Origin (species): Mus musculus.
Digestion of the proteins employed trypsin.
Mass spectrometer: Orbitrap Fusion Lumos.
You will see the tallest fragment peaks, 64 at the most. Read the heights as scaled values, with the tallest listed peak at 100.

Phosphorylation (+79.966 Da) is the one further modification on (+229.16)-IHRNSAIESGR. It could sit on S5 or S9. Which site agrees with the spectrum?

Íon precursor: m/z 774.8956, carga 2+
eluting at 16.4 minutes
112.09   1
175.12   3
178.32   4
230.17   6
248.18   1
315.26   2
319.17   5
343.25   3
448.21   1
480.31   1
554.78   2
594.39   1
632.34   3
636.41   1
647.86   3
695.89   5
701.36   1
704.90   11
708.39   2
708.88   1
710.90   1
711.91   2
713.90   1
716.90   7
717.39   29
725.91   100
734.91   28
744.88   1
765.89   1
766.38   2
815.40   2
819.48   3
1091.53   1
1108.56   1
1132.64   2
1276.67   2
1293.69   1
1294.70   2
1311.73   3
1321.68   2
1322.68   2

Localization to S5 is in line with y3 at 319.17, y4 at 448.21 and y6 at 632.34; localization to S9 is not. S5 is the modified position, so the peptide reads (+229.16)-IHRNS(+79.97)AIESGR.

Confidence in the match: 99%
Assignments: 175.12 [y1], 319.17 [y3], 448.21 [y4], 632.34 [y6], 343.25 [b1], 480.31 [b2], 636.41 [b3], 701.36 [y7-H3PO4], 815.40 [y8-H3PO4], 1108.56 [y10-H3PO4], 554.78 [y10-H3PO4(2+)], 819.48 [b5-H3PO4], 1132.64 [b8-H3PO4], 315.26 [a1], 725.91 [parent-H3PO4(2+)], 765.89 [parent-H2O(2+)], 766.38 [parent-NH3(2+)], 112.09 [imm(R-NH3)], 230.17 [intact tag]